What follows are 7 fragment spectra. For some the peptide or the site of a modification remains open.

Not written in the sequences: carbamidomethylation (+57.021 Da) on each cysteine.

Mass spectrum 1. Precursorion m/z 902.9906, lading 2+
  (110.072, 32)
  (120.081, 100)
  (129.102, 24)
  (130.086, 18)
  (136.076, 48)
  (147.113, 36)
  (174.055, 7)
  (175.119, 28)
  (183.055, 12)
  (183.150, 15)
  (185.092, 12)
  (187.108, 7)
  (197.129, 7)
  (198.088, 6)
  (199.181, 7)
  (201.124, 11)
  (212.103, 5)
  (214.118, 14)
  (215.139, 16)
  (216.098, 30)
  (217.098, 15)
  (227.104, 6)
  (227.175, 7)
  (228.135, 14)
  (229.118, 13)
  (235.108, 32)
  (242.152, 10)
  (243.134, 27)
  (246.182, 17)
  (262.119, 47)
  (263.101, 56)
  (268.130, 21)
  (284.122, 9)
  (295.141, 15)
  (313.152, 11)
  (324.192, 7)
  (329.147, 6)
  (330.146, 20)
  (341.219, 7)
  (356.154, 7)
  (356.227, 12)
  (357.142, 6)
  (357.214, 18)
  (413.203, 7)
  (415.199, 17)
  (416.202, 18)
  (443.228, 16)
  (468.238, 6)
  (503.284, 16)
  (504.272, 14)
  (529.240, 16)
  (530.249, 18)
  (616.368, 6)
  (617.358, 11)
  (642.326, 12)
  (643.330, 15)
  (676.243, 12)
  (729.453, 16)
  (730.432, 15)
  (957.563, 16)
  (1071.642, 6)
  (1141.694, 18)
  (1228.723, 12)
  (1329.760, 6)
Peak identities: 147.113 y1 +K, 246.182 y2 +V, 503.284 y4 +EQ, 616.368 y5 +I, 729.453 y6 +L, 957.563 y8 +Q[Deamidated]V, 1141.694 y10 +AI, 1228.723 y11 +S, 1329.760 y12 +T, 263.101 b2 +FD, 129.102 y1-H2O, 130.086 y1-NH3, 357.214 y3-NH3, 235.108 a2, 329.147 int. DVN, 120.081 imm(F)
Assignment: FDVNTSAIQ[Deamidated]VLIEQVK
Probability: 95%
Modified residues: deamidation on Q9; Theoretical neutral mass: 1803.9618 Da; Explained intensity: 36%

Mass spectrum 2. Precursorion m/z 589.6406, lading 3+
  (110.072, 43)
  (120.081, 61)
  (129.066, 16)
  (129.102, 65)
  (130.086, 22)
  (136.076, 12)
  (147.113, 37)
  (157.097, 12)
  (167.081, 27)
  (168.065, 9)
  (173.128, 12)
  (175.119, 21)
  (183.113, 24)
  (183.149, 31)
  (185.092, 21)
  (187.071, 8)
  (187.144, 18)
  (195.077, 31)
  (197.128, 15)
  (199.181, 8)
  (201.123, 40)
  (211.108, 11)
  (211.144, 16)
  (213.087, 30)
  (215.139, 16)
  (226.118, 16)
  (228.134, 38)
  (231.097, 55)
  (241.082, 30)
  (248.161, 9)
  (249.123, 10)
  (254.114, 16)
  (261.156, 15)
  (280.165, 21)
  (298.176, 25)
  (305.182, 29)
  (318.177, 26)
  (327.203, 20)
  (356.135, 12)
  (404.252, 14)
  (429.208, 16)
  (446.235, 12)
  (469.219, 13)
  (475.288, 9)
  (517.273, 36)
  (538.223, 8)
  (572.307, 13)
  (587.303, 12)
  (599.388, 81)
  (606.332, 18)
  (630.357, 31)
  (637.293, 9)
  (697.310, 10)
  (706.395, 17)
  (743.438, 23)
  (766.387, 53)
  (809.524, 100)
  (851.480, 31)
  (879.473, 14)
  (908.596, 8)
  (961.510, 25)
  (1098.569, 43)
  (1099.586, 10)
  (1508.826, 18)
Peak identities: 147.113 y1 +K, 261.156 y2 +N, 318.177 y3 +G, 446.235 y4 +Q, 517.273 y5 +A, 630.357 y6 +L, 743.438 y7 +I, 961.510 y8 +W[Dioxidation], 1098.569 y9 +H, 606.332 y10++ +L, 706.395 y12++ +SL, 1508.826 y13 +P, 129.102 y1-H2O, 130.086 y1-NH3, 429.208 y4-NH3, 241.082 b2-H2O, 231.097 a2, 280.165 int. PSL-H2O, 298.176 int. PSL, 469.219 int. LHW[Dioxidation], 766.387 int. PSLLHW[Dioxidation], 110.072 imm(H)
Assignment: EEPSLLHW[Dioxidation]ILAQGNK
Probability: 90%
Modified residues: dioxidation on W8; Theoretical neutral mass: 1765.8999 Da; Explained intensity: 41%; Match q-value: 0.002

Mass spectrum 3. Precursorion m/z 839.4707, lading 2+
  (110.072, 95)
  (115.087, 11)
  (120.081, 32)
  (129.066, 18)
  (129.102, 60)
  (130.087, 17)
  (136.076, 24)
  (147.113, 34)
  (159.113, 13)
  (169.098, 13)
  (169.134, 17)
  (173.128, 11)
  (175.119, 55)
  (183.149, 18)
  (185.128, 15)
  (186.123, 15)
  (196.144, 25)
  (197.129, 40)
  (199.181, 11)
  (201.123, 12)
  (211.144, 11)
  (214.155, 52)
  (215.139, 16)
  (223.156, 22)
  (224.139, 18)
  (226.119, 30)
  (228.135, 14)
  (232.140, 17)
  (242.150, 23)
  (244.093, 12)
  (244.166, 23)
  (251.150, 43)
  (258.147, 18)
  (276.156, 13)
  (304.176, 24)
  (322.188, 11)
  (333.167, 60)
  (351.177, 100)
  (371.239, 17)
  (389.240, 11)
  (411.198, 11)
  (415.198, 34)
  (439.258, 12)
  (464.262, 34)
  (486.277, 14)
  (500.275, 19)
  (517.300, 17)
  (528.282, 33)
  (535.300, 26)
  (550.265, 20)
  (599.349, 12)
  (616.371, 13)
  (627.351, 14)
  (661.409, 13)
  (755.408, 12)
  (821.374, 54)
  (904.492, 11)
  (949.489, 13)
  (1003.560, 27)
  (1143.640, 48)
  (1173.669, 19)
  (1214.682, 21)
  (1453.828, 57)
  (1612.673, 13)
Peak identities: 147.113 y1 +K, 276.156 y2 +E, 389.240 y3 +L, 517.300 y4 +Q, 616.371 y5 +V, 1143.640 y9, 1214.682 y10 +A, 351.177 b3 +NVH, 464.262 b4 +L, 535.300 b5 +A, 949.489 b8 +PVW[Dioxidation], 129.102 y1-H2O, 130.087 y1-NH3, 258.147 y2-H2O, 500.275 y4-NH3, 333.167 b3-H2O, 186.123 a2, 322.188 int. HLA, 415.198 int. PVW[Dioxidation], 528.282 int. PVW[Dioxidation]L, 627.351 int. PVW[Dioxidation]LV, 755.408 int. PVW[Dioxidation]LVQ, 110.072 imm(H)
Assignment: NVHLAPVW[Dioxidation]LVQLEK
Probability: 85%
Alternative assignments: other (15%)
Modified residues: dioxidation on W8; Theoretical neutral mass: 1676.9250 Da; Explained intensity: 44%; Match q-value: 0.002

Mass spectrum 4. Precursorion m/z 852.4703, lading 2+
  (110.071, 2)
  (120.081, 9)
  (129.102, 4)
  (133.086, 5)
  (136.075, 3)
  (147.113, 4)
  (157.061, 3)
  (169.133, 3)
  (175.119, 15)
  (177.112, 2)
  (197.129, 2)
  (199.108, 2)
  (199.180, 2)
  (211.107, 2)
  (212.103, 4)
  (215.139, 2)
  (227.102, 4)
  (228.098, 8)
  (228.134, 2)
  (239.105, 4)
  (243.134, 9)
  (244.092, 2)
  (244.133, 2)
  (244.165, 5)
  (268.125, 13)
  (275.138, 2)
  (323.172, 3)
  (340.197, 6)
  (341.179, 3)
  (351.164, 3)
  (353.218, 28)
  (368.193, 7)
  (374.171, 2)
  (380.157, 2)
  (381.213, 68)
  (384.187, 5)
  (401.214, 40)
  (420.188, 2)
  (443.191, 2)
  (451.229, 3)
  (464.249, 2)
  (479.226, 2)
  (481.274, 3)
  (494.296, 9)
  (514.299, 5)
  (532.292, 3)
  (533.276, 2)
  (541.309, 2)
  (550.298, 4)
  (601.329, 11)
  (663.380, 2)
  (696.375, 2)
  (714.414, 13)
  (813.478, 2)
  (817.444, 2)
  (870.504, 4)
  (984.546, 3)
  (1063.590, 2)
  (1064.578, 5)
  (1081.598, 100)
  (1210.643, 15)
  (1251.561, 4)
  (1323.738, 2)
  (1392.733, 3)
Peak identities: 175.119 y1 +R, 401.214 y3 +PE, 514.299 y4 +I, 601.329 y5 +S, 714.414 y6 +L, 813.478 y7 +V, 870.504 y8 +G, 984.546 y9 +N, 1081.598 y10 +P, 1210.643 y11 +E, 211.107 b2 +LN[Ammonia-loss], 268.125 b3 +G, 381.213 b4 +L, 494.296 b5 +L, 384.187 y3-NH3, 1063.590 y10-H2O, 1064.578 y10-NH3, 353.218 a4, 199.108 int. EP-CO, 212.103 int. PN, 215.139 int. LE-CO, 227.102 int. EP, 243.134 int. LE, 368.193 int. PNGV, 481.274 int. PNGVL
Assignment: LN[Ammonia-loss]GLLEPNGVLSIPER
Probability: 65%
Alternative assignments: other (35%)

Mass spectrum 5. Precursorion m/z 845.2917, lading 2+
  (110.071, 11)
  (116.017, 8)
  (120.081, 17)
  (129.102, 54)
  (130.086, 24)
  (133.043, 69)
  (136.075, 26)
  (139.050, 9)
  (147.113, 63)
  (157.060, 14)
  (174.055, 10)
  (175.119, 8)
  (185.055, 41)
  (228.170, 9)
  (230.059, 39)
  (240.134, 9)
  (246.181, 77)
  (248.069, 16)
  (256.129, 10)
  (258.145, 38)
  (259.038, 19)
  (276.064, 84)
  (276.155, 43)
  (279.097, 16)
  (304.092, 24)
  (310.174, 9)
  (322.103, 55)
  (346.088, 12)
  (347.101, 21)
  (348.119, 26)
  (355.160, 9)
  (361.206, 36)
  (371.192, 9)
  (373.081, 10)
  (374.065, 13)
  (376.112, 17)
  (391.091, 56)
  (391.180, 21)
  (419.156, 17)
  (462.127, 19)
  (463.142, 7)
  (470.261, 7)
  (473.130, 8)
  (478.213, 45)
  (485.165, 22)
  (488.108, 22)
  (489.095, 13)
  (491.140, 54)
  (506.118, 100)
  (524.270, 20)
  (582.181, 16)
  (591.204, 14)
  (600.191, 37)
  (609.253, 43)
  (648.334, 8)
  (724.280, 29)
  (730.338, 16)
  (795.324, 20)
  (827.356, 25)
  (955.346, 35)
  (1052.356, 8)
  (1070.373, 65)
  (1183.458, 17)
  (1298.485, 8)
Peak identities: 147.113 y1 +K, 276.155 y2 +E, 391.180 y3 +D, 478.213 y4 +S, 609.253 y5 +M, 724.280 y6 +D, 795.324 y7 +A, 955.346 y8 +C, 1070.373 y9 +D, 1183.458 y10 +I, 1298.485 y11 +D, 276.064 b2 +CD, 391.091 b3 +D, 506.118 b4 +D, 129.102 y1-H2O, 130.086 y1-NH3, 258.145 y2-H2O, 1052.356 y9-H2O, 373.081 b3-H2O, 488.108 b4-H2O, 133.043 a1, 248.069 a2, 346.088 int. DDD, 347.101 int. DCA, 462.127 int. DCAD
Assignment: CDDDIDCADMSDEK isolated at M+1
Probability: 99%
Modified residues: only the fixed ones; Theoretical neutral mass: 1687.5648 Da; Explained intensity: 54%; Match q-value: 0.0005

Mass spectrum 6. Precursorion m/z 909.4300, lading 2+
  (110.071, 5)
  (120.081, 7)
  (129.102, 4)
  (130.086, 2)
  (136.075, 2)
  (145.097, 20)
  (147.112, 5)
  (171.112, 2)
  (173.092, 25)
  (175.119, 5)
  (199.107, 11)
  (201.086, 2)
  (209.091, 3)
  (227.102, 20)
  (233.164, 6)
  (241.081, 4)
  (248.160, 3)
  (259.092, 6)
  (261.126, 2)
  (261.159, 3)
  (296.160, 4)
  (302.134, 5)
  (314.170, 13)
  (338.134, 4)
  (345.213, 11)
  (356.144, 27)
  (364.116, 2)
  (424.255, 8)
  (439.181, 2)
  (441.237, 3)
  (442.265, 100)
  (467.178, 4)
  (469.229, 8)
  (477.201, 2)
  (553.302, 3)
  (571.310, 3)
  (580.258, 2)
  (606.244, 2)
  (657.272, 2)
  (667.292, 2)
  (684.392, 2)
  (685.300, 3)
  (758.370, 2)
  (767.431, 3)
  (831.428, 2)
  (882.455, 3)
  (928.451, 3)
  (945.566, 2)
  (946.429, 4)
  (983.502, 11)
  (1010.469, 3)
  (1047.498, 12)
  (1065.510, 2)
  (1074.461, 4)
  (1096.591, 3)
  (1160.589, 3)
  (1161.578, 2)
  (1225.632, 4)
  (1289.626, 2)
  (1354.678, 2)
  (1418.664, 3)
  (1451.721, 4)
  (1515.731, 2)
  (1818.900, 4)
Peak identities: 147.112 y1 +K, 248.160 y2 +T, 345.213 y3 +P, 442.265 y4 +P, 571.310 y5 +E, 684.392 y6 +L, 831.428 y7 +M[Oxidation], 1047.498 y9 +TD, 1160.589 y10 +I, 1289.626 y11 +E, 1418.664 y12 +E, 1515.731 y13 +P, 758.370 y13++, 173.092 b2 +TA, 302.134 b3 +E, 657.272 b6 +PEE, 129.102 y1-H2O, 130.086 y1-NH3, 424.255 y4-H2O, 553.302 y5-H2O, 767.431 y7-CH4SO, 882.455 y8-CH4SO, 928.451 y8-H2O, 983.502 y9-CH4SO, 1096.591 y10-CH4SO, 1225.632 y11-CH4SO, 1354.678 y12-CH4SO, 1451.721 y13-CH4SO, 145.097 a2, 171.112 int. PT-CO, 199.107 int. PT, 201.086 int. AE, 209.091 int. EP-H2O, 227.102 int. EP, 241.081 int. EE-H2O, 259.092 int. EE, 261.126 int. M[Oxidation]L, 296.160 int. PPT, 338.134 int. EPE-H2O, 356.144 int. EPE, 364.116 int. TDM[Oxidation], 469.229 int. PEEI, 477.201 int. ITDM[Oxidation], 685.300 int. PEEITD
Assignment: TAEPEEITDM[Oxidation]LEPPTK isolated at M+1
Probability: 99%
Modified residues: oxidation on M10; Theoretical neutral mass: 1815.8448 Da; Explained intensity: 82%; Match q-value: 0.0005

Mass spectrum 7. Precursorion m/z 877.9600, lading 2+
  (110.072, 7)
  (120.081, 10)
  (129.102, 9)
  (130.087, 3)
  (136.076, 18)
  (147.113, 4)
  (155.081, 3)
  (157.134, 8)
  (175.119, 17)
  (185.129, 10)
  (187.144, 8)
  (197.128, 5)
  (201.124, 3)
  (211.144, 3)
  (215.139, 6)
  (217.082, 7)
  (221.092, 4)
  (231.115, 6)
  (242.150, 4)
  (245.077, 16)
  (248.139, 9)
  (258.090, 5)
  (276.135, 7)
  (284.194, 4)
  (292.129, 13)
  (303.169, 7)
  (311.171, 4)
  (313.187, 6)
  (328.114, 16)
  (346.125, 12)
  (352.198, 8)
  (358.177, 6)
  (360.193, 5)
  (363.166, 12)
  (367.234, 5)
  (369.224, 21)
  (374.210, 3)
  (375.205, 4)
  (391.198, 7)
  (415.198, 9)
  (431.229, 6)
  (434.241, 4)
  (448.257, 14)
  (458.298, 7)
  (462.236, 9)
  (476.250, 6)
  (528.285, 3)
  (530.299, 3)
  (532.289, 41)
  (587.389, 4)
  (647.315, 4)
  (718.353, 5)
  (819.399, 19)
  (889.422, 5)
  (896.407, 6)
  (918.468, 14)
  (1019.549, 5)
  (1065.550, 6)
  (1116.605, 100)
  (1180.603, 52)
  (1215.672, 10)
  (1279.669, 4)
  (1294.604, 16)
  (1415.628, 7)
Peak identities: 175.119 y1 +R, 587.389 y5, 1180.603 y10, 1279.669 y11 +V, 185.129 b2 +AL, 313.187 b4 +AG, 476.250 b5 +Y, 1019.549 y9-CH4SO, 1065.550 y9-H2O, 1116.605 y10-CH4SO, 1215.672 y11-CH4SO, 157.134 a2, 448.257 a5, 136.076 imm(Y)
Assignment: ALAGYVPGM[Oxidation]YEVTLVR
Probability: 65%
Alternative assignments: ALAGYVP[Oxidation]GMYEVTLVR (10%); other (25%)
Localization is not certain.

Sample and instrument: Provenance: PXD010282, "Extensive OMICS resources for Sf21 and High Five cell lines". The study's record names Spodoptera frugiperda and Trichoplusia ni. Protease for the digest: trypsin. The peak lists were processed by MaxQuant, which moves fragments of known charge to their 1+ m/z.